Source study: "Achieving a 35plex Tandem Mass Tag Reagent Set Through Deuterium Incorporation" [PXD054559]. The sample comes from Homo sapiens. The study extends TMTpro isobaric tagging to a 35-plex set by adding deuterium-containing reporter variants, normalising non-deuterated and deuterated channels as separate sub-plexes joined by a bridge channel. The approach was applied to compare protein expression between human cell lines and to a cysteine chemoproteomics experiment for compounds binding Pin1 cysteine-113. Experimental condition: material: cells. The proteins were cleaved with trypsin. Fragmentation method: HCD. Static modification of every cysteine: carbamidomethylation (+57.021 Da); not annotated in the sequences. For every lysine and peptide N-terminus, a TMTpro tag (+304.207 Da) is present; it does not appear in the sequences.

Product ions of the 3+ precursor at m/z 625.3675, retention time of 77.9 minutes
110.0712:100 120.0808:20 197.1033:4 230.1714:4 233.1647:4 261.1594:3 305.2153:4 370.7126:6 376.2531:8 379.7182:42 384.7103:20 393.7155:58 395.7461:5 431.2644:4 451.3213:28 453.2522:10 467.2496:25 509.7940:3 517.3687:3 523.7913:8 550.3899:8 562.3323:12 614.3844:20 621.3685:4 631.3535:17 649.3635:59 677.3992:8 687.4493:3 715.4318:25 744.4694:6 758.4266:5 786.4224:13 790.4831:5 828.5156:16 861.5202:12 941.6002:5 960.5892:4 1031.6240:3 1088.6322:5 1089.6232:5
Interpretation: AWSHFLLTYK
ID confidence: 0.99
Modified residues: only the fixed ones | Chemical formula: C79[13C]14H138N16[15N]4O20 | Precursor error: +3.2 ppm | From protein: Midasin (MDN1, Q9NU22)
Fragment annotation:
110.0712 100 imm(H)
120.0808 20 imm(F)
197.1033 4 unassigned
230.1714 4 unassigned
233.1647 4 internal FL-CO
261.1594 3 internal FL
305.2153 4 cleaved tag
370.7126 6 unassigned
376.2531 8 b1
379.7182 42 unassigned
384.7103 20 b4-H2O²⁺
393.7155 58 b4²⁺
395.7461 5 unassigned
431.2644 4 unassigned
451.3213 28 y1
453.2522 10 unassigned
467.2496 25 b5²⁺
509.7940 3 unassigned
517.3687 3 unassigned
523.7913 8 b6²⁺
550.3899 8 unassigned
562.3323 12 b2
614.3844 20 y2
621.3685 4 a3
631.3535 17 b3-H2O
649.3635 59 b3
677.3992 8 unassigned
687.4493 3 unassigned
715.4318 25 y3
744.4694 6 unassigned
758.4266 5 a4
786.4224 13 b4
790.4831 5 unassigned
828.5156 16 y4
861.5202 12 unassigned
941.6002 5 y5
960.5892 4 unassigned
1031.6240 3 unassigned
1088.6322 5 unassigned
1089.6232 5 unassigned